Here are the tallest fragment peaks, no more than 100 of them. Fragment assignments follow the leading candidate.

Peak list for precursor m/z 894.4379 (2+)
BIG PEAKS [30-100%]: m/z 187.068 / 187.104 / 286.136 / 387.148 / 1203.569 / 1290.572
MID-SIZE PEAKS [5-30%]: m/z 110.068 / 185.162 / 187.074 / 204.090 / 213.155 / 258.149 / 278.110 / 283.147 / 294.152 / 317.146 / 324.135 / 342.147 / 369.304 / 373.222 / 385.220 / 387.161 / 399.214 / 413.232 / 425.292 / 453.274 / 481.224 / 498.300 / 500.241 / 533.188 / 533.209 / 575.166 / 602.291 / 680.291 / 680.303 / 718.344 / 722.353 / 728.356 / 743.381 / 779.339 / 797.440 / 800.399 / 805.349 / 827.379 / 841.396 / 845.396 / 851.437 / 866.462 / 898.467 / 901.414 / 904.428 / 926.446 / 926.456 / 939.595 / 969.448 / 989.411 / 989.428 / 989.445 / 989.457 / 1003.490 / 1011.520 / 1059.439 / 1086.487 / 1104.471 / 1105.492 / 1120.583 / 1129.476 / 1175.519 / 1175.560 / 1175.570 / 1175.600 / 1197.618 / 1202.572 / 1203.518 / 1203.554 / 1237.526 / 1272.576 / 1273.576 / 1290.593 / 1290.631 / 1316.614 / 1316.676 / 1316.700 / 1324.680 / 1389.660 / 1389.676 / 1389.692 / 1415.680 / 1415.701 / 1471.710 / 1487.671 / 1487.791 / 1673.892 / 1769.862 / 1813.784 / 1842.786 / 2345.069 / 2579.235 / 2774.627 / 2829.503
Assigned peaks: 187.104 (y(2) +PA), 805.349 (y(7)), 904.428 (y(8) +V), 1003.490 (y(9) +V), 1175.560 (y(11) +GD), 1290.572 (y(12) +D), 1389.660 (y(13) +V), 187.074 (b(2) +GE), 286.136 (b(3) +V), 399.214 (b(4) +I), 498.300 (b(5) +V), 1120.583 (b(11)), 1324.680 (b(13) +GF), 1487.671 (b(14) +Y), 1272.576 (y(12)-H2O), 1273.576 (y(12)-NH3), 743.381 (y(14)-NH3++), 841.396 (b(16)-NH3++), 258.149 (a(3)), 294.152 (int(VHG)), 387.148 (int(VDGD))
Peptide candidates:
1. GEVIVDGDVVHGFYNPA [0.99]
PTMs: none
Monoisotopic mass: 1786.8526 Da
Protein: Calcium-transporting ATPase type 2C member 1 (ATP2C1, P98194)
Position in protein: 384-400
Order taken from the database: G1-E2, G7-D8, G12-F13, P16-A17

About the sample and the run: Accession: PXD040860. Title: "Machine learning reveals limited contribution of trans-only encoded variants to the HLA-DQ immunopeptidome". Organism(s): Homo sapiens. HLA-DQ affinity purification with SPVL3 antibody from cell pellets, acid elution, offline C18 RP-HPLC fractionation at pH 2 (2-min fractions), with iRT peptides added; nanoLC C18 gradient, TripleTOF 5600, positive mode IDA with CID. Sample conditions: run type: fraction series; strain: IHW09100; material: HLA-homozygous B lymphoblastoid cells; medium: RPMI with 15% fetal bovine serum and sodium pyruvate; extract: HLA-DQ-bound peptides (SPVL3 antibody affinity eluate); fraction: RP-HPLC fraction 22. Undigested sample; no protease applied. Measured on TripleTOF 5600.